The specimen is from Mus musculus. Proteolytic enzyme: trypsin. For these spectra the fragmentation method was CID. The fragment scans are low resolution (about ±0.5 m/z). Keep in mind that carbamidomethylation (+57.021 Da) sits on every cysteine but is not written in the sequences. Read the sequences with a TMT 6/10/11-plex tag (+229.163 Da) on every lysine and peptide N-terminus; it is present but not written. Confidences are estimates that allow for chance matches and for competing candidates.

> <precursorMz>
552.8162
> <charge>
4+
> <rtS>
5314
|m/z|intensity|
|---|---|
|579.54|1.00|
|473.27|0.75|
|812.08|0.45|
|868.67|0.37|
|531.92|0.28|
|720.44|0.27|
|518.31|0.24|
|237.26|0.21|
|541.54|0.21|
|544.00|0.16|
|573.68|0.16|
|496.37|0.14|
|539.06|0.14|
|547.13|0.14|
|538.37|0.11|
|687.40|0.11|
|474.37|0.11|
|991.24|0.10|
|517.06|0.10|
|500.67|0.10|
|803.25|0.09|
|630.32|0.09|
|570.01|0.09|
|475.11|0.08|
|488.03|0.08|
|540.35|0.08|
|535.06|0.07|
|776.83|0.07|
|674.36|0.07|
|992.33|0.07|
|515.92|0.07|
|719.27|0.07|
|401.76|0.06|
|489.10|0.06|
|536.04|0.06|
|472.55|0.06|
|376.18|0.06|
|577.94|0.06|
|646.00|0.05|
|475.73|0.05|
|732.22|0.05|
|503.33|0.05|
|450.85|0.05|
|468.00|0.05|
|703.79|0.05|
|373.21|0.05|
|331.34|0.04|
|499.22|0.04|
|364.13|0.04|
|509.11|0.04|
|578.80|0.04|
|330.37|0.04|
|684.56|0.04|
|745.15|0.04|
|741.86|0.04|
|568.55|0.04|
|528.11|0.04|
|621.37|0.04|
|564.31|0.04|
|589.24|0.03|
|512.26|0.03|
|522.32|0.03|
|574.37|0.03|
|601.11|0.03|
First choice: ETATIGFINNFGQIPK
Confidence: 90%
Chemical formula: C96[13C]8H164N22[15N]2O28; Calculated monoisotopic mass: 2207.2356 Da; Mass error: +0.0 ppm; Bond coverage: 7 of 15; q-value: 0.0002; Protein: WD repeat and FYVE domain-containing protein 3 (Wdfy3, Q6VNB8); Location: 2933-2948; Observed mass: 2207.236 Da; Order not shown by the fragments: E1-F7, F11-Q13
Peak identities:
m/z 376.18: y1
m/z 473.27: y2
m/z 237.26: y2 2+
m/z 517.06: y7 2+
m/z 573.68: y8 2+
m/z 630.32: y9 2+
m/z 531.92: b8 2+
m/z 646.00: b10 2+
m/z 812.08: b13 2+
m/z 868.67: b14 2+
m/z 503.33: a3
m/z 474.37: y2 iso1